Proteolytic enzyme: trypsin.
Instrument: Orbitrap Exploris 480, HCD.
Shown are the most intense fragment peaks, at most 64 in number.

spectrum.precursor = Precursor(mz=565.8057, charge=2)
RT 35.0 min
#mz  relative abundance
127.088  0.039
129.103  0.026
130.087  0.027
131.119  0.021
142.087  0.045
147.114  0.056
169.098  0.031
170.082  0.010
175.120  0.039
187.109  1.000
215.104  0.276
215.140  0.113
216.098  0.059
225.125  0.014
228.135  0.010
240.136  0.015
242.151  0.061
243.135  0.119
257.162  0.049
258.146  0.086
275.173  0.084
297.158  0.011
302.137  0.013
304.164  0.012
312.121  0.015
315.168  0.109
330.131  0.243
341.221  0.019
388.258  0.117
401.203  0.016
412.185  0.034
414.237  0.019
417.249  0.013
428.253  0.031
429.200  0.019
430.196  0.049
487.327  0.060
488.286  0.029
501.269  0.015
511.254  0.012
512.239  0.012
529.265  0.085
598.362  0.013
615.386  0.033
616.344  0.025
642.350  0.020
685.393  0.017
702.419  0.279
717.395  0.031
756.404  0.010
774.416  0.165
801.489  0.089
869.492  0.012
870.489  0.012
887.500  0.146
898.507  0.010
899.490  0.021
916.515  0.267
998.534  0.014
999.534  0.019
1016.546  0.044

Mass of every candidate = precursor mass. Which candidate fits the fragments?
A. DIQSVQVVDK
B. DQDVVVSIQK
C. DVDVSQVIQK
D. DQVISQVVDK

C, sequence DVDVSQVIQK. Totals of matched b and y ions: 1 for A, 3 for B, 11 for C and 1 for D.

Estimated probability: 0.99
Peak labels:
- 129.103: y1-H2O
- 130.087: y1-NH3
- 147.114: y1
- 187.109: a2
- 215.104: b2
- 216.098: SQ internal
- 228.135: QV internal
- 242.151: IQ internal
- 257.162: y2-H2O
- 258.146: y2-NH3
- 275.173: y2
- 297.158: VSQ-H2O internal
- 302.137: a3
- 312.121: b3-H2O
- 315.168: VSQ internal
- 330.131: b3
- 341.221: QVI internal
- 388.258: y3
- 401.203: a4
- 414.237: VSQV internal
- 428.253: SQVI internal
- 429.200: b4
- 430.196: DVSQ internal
- 487.327: y4
- 598.362: y5-NH3
- 615.386: y5
- 685.393: y6-NH3
- 702.419: y6
- 801.489: y7
- 898.507: y8-H2O
- 899.490: y8-NH3
- 916.515: y8